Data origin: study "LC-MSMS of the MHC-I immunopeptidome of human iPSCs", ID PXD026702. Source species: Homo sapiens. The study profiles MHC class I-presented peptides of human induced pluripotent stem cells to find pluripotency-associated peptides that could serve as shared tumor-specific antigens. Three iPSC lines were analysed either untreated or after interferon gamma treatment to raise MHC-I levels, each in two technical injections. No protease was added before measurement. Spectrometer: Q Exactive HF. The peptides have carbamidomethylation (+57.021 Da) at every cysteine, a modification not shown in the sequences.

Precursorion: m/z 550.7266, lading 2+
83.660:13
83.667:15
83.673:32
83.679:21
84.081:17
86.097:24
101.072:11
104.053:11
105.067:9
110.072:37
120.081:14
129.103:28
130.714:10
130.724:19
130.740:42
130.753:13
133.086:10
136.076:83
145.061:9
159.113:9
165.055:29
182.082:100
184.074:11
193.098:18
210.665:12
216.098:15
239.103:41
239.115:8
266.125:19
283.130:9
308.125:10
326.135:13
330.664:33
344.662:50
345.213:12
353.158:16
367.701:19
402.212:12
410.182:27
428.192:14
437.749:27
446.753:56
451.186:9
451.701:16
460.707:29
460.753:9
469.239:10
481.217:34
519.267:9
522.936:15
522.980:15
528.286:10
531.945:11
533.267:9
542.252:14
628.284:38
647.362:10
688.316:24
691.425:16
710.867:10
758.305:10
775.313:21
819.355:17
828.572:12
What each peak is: y1 +Y = 182.082; y2 +G = 239.103; y3 +S = 326.135; b2 +SQ = 216.098; b3 +H = 353.158; b4 +Q = 481.217; b5 +F = 628.284; y3-H2O = 308.125; b8-H2O++ = 451.186; immonium Q = 101.072; immonium M = 104.053; immonium H = 110.072; immonium F = 120.081; immonium Y = 136.076
Potential peptides:
1. SQHQFM[Oxidation]SGY	99%
Chemical formula: C47H65N13O16S
Theoretical neutral mass: 1099.4393 Da
Mass error: -0.6 ppm
Share of listed intensity explained: 32%
Cleavages seen: 7 of 8
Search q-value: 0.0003
From protein: Ectonucleotide pyrophosphatase/phosphodiesterase family member 1 (ENPP1, P22413)
Residues whose order the peaks leave open: S1-Q2